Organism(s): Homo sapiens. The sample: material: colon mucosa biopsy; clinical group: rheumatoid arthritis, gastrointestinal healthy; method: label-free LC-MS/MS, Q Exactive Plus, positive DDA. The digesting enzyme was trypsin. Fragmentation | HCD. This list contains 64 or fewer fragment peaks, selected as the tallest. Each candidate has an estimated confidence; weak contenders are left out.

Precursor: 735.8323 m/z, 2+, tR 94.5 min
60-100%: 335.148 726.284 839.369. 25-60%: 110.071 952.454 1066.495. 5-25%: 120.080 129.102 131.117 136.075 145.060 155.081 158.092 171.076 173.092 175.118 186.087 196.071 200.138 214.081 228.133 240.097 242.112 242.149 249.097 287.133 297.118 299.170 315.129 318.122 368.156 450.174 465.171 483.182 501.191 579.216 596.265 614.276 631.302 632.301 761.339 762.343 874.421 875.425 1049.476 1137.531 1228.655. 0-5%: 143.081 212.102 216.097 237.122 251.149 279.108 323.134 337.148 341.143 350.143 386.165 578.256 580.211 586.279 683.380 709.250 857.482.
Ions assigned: 175.118 = y1 +R, 335.148 = y2 +C[+57.0215], 450.174 = y3 +D, 579.216 = y4 +E, 726.284 = y5 +F, 839.369 = y6 +I, 952.454 = y7 +L, 1066.495 = y8 +N, 1137.531 = y9 +A, 145.060 = b2 +GS, 631.302 = b7, 158.092 = y1-NH3, 318.122 = y2-NH3, 1049.476 = y8-NH3, 214.081 = b3-H2O, 315.129 = b4-H2O, 386.165 = b5-H2O, 501.191 = b6-NH3, 614.276 = b7-NH3, 874.421 = b9-NH3, 155.081 = int TA-H2O, 173.092 = int TA, 186.087 = int AN, 200.138 = int NL-CO, 228.133 = int NL, 287.133 = int TAN, 299.170 = int ANL, 120.080 = F immonium, 632.301 = b7 isotope, 875.425 = b9-NH3 isotope
Best hit: GSSTANLIFEDC[+57.0215]R isolated at M+1, probability 0.90
PTMs: carbamidomethylation on C12
Formula: C60H96N18O23S
Theoretical neutral mass: 1468.6616 Da
Backbone bonds with an ion: 10 of 12
From protein: Short-chain specific acyl-CoA dehydrogenase, mitochondrial (ACADS, P16219)
Location: 235-247
Stretches of unproven order: G1-S2, S3-T4